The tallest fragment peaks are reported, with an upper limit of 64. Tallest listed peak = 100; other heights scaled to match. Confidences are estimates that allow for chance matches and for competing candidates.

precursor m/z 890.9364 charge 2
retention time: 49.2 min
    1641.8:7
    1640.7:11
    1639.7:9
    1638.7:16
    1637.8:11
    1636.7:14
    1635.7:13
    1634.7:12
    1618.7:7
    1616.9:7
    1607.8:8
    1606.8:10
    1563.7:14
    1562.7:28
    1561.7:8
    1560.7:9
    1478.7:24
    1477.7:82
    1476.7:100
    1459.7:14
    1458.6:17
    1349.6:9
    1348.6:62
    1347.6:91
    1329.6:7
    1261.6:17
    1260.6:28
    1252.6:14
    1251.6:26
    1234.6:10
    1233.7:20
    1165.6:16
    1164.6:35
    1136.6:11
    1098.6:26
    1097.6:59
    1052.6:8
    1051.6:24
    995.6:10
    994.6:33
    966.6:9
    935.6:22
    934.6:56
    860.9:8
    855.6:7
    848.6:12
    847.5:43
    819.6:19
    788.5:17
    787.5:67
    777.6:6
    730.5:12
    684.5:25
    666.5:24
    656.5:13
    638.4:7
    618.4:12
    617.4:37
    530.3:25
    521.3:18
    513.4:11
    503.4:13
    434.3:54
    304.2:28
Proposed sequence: (+304.21)-ESYYFGLSPEER
Est. probability: 99%
Modifications: an iTRAQ 8-plex tag on the N-terminus
Molecular formula: C74[13C]7H117N18[15N]O26
Calculated monoisotopic mass: 1779.8622 Da
Mass error: -2.2 ppm
Intensity explained: 69%
Cleavages seen: 10 of 11
Precursor neutral mass: 1779.858 Da
Order not shown by the fragments: P9-E10
Peak annotations: 1347.6 is y11, 787.5 is y7, 1348.6 is y11 13C, 1097.6 is y9, 934.6 is y8, 434.3 is b1, 847.5 is b4, 617.4 is y5, 1164.6 is b7, 994.6 is b5, 304.2 is y2, 1260.6 is y10, 1251.6 is b8, 1098.6 is y9 13C, 530.3 is y4, 684.5 is b3, 1051.6 is b6, 666.5 is b3-18, 935.6 is y8 13C, 1233.7 is b8-18, 819.6 is a4, 521.3 is b2, 788.5 is y7 13C, 1261.6 is y10 13C, 1165.6 is b7 13C, 1252.6 is b8 13C, 656.5 is a3, 503.4 is b2-18, 848.6 is b4 13C, 618.4 is y5 13C, 730.5 is y6, 513.4 is y4-17, 995.6 is b5 13C, 1606.8 is b11, 1234.6 is b8-18 13C, 966.6 is a5, 1052.6 is b6 13C, 1607.8 is b11 13C, 1329.6 is y11-18

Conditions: Sample species: Rattus rattus. The sample: material: INS-1E insulinoma cells; strain: INS-1E. Protease used: trypsin. Measured on LTQ Orbitrap Velos (CID). Low-resolution MS/MS; allow 0.5 m/z on fragment masses.